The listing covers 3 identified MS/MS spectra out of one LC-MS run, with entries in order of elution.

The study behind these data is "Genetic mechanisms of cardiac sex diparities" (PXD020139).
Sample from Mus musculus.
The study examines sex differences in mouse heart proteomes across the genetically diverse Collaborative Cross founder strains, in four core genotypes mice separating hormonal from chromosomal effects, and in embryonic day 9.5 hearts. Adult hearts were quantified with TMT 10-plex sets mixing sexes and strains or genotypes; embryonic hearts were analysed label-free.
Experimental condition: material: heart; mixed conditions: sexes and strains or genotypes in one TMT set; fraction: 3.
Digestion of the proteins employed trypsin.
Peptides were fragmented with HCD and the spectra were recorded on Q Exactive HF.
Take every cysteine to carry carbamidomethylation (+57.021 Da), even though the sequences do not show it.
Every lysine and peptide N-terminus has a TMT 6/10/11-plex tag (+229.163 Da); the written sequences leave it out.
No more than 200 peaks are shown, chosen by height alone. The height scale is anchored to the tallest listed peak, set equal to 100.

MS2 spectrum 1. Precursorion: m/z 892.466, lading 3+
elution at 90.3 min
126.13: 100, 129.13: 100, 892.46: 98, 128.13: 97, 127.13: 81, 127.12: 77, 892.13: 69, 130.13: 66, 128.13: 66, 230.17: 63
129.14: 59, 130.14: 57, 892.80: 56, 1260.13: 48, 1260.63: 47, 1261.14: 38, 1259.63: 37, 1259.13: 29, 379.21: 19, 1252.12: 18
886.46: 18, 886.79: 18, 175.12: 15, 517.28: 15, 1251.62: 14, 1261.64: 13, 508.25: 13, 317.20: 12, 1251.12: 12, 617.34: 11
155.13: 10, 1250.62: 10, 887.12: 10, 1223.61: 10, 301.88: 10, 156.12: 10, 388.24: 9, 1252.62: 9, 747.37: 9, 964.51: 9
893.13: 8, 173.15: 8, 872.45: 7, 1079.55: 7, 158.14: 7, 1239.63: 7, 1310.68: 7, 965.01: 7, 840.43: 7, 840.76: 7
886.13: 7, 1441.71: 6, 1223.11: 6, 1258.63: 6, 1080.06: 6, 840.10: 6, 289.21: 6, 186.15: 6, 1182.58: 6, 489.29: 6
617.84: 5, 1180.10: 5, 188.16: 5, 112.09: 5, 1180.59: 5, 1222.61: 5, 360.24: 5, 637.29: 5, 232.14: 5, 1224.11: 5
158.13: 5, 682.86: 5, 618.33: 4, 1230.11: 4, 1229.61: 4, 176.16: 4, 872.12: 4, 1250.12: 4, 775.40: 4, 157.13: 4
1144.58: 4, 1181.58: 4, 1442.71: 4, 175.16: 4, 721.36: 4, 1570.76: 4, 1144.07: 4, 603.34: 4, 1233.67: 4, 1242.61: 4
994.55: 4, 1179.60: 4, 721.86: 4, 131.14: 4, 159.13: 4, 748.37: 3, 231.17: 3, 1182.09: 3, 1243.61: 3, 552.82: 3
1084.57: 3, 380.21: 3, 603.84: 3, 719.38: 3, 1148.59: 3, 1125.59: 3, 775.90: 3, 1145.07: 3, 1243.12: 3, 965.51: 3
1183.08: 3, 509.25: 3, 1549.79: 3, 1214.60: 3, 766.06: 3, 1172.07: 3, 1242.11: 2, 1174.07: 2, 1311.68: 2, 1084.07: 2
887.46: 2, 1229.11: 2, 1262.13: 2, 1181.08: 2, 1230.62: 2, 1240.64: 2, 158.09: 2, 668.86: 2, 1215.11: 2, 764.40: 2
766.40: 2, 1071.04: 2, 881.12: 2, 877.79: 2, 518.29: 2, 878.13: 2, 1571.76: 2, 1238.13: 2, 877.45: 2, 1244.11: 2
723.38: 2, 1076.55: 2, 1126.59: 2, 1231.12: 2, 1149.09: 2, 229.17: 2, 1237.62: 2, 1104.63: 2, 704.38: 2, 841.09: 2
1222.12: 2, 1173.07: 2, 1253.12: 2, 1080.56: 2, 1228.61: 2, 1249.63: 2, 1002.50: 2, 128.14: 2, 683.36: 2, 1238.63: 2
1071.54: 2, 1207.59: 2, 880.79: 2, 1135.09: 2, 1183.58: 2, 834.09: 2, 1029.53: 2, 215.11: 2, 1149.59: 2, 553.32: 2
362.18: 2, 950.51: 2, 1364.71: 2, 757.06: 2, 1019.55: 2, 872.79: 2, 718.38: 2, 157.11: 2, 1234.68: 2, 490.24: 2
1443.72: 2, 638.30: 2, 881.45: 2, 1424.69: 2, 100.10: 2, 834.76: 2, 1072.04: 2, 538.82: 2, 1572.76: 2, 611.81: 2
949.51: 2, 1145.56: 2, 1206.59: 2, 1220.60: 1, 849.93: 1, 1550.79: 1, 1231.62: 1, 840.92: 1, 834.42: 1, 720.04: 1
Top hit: SAETEKEMANMKEEFGR with an M+1 precursor
Estimated confidence: 99%
PTMs: only the fixed ones | Calculated mass: 2673.3711 Da | Explained intensity: 72% | Organism: Mus musculus | Precursor neutral mass: 2674.376 Da (M+1 peak)
Ion assignments:
immonium R-NH3 112.09
reporter 126.13
reporter 127.12
reporter 127.13
reporter 128.13
reporter 128.13
reporter 128.14
reporter 129.13
reporter 129.14
reporter 130.13
reporter 130.14
reporter 131.14
y1-H2O 157.11
y1-NH3 158.09
y1 175.12
y2-NH3 215.11
whole tag 230.17
whole tag iso1 231.17
y2 232.14
a1 289.21
b1 317.20
a2 360.24
y3-NH3 362.18
y3 379.21
y3 iso1 380.21
b2 388.24
a3 489.29
y4-H2O 490.24
y4 508.25
y4 iso1 509.25
b3 517.28
b3 iso1 518.29
b6^2 552.82
b6^2 iso1 553.32
y8-NH3^2 611.81
b7^2 617.34
b7^2 iso1 617.84
b4 618.33
y5 637.29
y5 iso1 638.30
b8^2 682.86
b8^2 iso1 683.36
b9^2 718.38
a5 719.38
y14^3 720.04
y10^2 721.36
y10^2 iso1 721.86
b5 747.37
b5 iso1 748.37
b10^2 775.40
b10^2 iso1 775.90
precursor-H2O^3 886.13
precursor-NH3^3 886.46
precursor-NH3^3 iso1 886.79
precursor-NH3^3 iso2 887.12
precursor-NH3^3 iso3 887.46
precursor^3 892.13
precursor^3 iso1 892.46
precursor^3 iso2 892.80
precursor^3 iso3 893.13
y12^2 964.51
y12^2 iso1 965.01
y12^2 iso2 965.51
y6 994.55
b12^2 1019.55
y14-NH3^2 1071.04
y14-NH3^2 iso1 1071.54
y14-NH3^2 iso2 1072.04
y14^2 1079.55
y14^2 iso1 1080.06
y14^2 iso2 1080.56
b13^2 1084.07
b13^2 iso1 1084.57
b6 1104.63
y7 1125.59
y7 iso1 1126.59
y15^2 1144.07
y15^2 iso1 1144.58
y15^2 iso2 1145.07
b14^2 1148.59
b14^2 iso1 1149.09
b14^2 iso2 1149.59
y16^2 1179.60
y16^2 iso1 1180.10
y16^2 iso2 1180.59
b15^2 1222.12
y8-NH3 1222.61
y8-NH3 iso1 1223.61
b7 1233.67
b7 iso1 1234.68
y8 1239.63
y8 iso1 1240.64
y9 1310.68
y9 iso1 1311.68
b8 1364.71
y10-NH3 1424.69
y10 1441.71
y10 iso1 1442.71
y10 iso2 1443.72
b10 1549.79
b10 iso1 1550.79
y11 1570.76
y11 iso1 1571.76
y11 iso2 1572.76

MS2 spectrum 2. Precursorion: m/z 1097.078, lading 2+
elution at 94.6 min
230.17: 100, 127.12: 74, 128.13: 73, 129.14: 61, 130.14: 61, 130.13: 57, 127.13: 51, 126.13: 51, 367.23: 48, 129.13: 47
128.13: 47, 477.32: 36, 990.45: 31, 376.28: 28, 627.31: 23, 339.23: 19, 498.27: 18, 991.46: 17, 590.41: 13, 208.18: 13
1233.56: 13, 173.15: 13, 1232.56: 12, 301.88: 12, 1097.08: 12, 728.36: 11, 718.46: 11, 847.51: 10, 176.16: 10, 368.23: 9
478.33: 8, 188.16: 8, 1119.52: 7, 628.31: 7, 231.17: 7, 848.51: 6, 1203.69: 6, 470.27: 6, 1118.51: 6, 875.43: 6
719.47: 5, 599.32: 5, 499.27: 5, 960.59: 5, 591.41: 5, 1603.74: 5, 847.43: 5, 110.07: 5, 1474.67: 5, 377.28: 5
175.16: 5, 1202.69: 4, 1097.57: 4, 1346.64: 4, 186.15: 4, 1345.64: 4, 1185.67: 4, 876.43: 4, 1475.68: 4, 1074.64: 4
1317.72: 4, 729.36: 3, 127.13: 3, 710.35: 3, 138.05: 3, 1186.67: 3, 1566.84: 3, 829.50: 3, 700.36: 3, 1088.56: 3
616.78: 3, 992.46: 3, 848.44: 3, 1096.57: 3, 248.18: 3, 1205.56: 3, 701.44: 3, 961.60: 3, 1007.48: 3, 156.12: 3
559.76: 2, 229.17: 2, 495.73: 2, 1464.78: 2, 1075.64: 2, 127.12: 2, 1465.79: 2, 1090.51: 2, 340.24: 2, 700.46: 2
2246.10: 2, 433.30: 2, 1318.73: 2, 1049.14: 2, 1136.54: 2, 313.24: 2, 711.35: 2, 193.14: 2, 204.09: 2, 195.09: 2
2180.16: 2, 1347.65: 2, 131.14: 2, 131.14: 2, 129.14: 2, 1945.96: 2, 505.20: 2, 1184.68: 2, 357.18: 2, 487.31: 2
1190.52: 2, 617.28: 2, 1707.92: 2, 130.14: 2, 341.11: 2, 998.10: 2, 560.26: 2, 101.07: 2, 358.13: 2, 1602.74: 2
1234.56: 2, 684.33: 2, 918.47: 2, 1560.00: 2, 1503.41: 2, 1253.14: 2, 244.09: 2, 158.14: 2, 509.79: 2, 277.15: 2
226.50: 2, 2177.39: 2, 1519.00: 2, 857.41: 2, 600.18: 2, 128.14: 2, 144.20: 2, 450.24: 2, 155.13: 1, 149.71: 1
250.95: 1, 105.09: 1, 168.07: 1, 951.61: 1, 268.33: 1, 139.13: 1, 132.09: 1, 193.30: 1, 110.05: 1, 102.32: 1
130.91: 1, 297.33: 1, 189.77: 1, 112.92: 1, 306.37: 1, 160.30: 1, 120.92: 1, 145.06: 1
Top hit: HMETFDQNIEQITK with an M+1 precursor
Estimated confidence: 99%
PTMs: only the fixed ones | Calculated mass: 2191.1349 Da | Explained intensity: 87% | Organism: Mus musculus | Precursor neutral mass: 2192.141 Da (M+1 peak)
Ion assignments:
immonium Q 101.07
immonium H 110.07
reporter 126.13
reporter 127.12
reporter 127.12
reporter 127.13
reporter 127.13
reporter 128.13
reporter 128.13
reporter 128.14
reporter 129.13
reporter 129.14
reporter 129.14
reporter 130.13
reporter 130.14
reporter 130.14
reporter 131.14
reporter 131.14
whole tag 230.17
whole tag iso1 231.17
int DQ 244.09
a1 339.23
a1 iso1 340.24
int NIE 357.18
int DQN 358.13
b1 367.23
b1 iso1 368.23
y1 376.28
y1 iso1 377.28
a2 470.27
y2 477.32
y2 iso1 478.33
b2 498.27
b2 iso1 499.27
int FDQN 505.20
b7^2 559.76
b7^2 iso1 560.26
y3 590.41
y3 iso1 591.41
a3 599.32
b8^2 616.78
b8^2 iso1 617.28
b3 627.31
b3 iso1 628.31
a4 700.36
y4-H2O 700.46
y4-NH3 701.44
b4-H2O 710.35
b4-H2O iso1 711.35
y4 718.46
y4 iso1 719.47
b4 728.36
b4 iso1 729.36
y5-H2O 829.50
a5 847.43
y5 847.51
a5 iso1 848.44
y5 iso1 848.51
b5-H2O 857.41
b5 875.43
b5 iso1 876.43
y6 960.59
y6 iso1 961.60
b6 990.45
b6 iso1 991.46
b6 iso2 992.46
y7 1074.64
y7 iso1 1075.64
a7 1090.51
precursor^2 1096.57
precursor^2 iso1 1097.08
precursor^2 iso2 1097.57
b7 1118.51
b7 iso1 1119.52
y8-H2O 1184.68
y8-NH3 1185.67
y8-NH3 iso1 1186.67
y8 1202.69
y8 iso1 1203.69
b8 1232.56
b8 iso1 1233.56
b8 iso2 1234.56
y9 1317.72
y9 iso1 1318.73
b9 1345.64
b9 iso1 1346.64
b9 iso2 1347.65
y10 1464.78
y10 iso1 1465.79
b10 1474.67
b10 iso1 1475.68
b11 1602.74
b11 iso1 1603.74

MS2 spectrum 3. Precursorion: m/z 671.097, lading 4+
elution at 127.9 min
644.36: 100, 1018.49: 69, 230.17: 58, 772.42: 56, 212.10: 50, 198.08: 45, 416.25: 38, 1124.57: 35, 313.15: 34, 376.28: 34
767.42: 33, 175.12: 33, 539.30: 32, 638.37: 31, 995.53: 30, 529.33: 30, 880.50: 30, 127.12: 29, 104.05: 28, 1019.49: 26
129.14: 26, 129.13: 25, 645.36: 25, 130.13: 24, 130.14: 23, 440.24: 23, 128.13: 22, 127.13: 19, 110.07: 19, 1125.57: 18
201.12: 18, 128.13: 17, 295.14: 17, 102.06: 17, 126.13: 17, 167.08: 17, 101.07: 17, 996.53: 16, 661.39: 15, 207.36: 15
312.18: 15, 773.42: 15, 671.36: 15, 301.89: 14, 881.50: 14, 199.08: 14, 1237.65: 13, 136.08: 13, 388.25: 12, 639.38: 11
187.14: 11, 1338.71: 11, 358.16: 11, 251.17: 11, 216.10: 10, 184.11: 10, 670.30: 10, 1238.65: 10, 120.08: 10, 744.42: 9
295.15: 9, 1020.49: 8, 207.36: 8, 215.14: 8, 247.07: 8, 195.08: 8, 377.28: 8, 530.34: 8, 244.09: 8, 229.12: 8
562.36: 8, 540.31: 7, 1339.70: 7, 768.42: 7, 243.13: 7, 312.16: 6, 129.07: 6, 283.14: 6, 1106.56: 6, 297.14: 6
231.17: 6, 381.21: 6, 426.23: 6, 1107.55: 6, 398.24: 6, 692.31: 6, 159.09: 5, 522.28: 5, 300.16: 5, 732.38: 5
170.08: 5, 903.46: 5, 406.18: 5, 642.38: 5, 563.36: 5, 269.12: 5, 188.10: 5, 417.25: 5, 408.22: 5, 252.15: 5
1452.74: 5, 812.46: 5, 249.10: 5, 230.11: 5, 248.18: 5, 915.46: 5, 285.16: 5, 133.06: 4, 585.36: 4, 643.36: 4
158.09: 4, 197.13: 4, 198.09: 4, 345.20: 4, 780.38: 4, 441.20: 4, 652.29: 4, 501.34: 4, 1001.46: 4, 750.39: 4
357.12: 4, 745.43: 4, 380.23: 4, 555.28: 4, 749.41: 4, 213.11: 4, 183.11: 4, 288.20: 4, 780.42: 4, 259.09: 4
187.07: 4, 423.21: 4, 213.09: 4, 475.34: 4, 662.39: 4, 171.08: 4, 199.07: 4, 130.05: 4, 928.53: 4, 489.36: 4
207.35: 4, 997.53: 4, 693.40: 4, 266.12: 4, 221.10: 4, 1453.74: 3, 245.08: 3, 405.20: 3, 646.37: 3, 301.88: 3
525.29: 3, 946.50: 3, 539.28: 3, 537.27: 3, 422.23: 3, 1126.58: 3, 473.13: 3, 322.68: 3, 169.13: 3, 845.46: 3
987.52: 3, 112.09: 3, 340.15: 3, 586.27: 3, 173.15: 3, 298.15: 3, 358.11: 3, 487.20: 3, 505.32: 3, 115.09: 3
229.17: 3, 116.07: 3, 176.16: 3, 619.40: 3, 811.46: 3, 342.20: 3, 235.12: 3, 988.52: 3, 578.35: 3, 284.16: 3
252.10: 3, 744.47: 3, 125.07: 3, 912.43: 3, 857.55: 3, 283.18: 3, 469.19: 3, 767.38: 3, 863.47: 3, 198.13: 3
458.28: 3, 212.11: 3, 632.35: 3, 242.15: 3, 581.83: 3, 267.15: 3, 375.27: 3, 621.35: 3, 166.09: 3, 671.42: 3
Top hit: WLDQMDIPNTLEDLEVVQHR with an M+1 precursor
Estimated confidence: 99%
PTMs: only the fixed ones | Calculated mass: 2679.3529 Da | Explained intensity: 72% | Organism: Mus musculus | Precursor neutral mass: 2680.359 Da (M+1 peak)
Ion assignments:
immonium Q 101.07
immonium E 102.06
immonium M 104.05
immonium H 110.07
immonium R-NH3 112.09
reporter 126.13
reporter 127.12
reporter 127.13
reporter 128.13
reporter 128.13
reporter 129.13
reporter 129.14
reporter 130.13
reporter 130.14
y1-NH3 158.09
immonium W 159.09
y1 175.12
int PN-CO 184.11
int TL-CO 187.14
int NT-CO 188.10
int TL-H2O 197.13
int NT-H2O 198.09
int LD-CO 201.12
int PN 212.10
y3-NH3^2 212.11
int PN iso1 213.11
int TL 215.14
int NT 216.10
int LD 229.12
whole tag 230.17
whole tag iso1 231.17
int LE 243.13
int DQ 244.09
int ED 245.08
int MD 247.07
int QH 266.12
int PNT-H2O 295.14
y2-NH3 295.15
y2 312.18
int PNT 313.15
int LED-H2O 340.15
int LEV 342.20
int LED 358.16
a1 388.25
b1 416.25
b1 iso1 417.25
y3-H2O 422.23
y3-NH3 423.21
int IPNT 426.23
y3 440.24
int EDLE 487.20
a2 501.34
y4-NH3 522.28
b2 529.33
b2 iso1 530.34
y4 539.30
y4 iso1 540.31
int PNTLE 555.28
y5-NH3 621.35
y5 638.37
y5 iso1 639.38
b3 644.36
b3 iso1 645.36
b3 iso2 646.37
int PNTLED 670.30
a4 744.42
a4 iso1 745.43
y6-H2O 749.41
y6-NH3 750.39
y6 767.42
y6 iso1 768.42
b4 772.42
b4 iso1 773.42
y7-NH3 863.47
y7 880.50
y7 iso1 881.50
b5 903.46
y8 995.53
y8 iso1 996.53
y8 iso2 997.53
b6-NH3 1001.46
b6 1018.49
b6 iso1 1019.49
b6 iso2 1020.49
y9-H2O 1106.56
y9 1124.57
y9 iso1 1125.57
y9 iso2 1126.58
y10 1237.65
y10 iso1 1238.65
y11 1338.71
y11 iso1 1339.70
y12 1452.74
y12 iso1 1453.74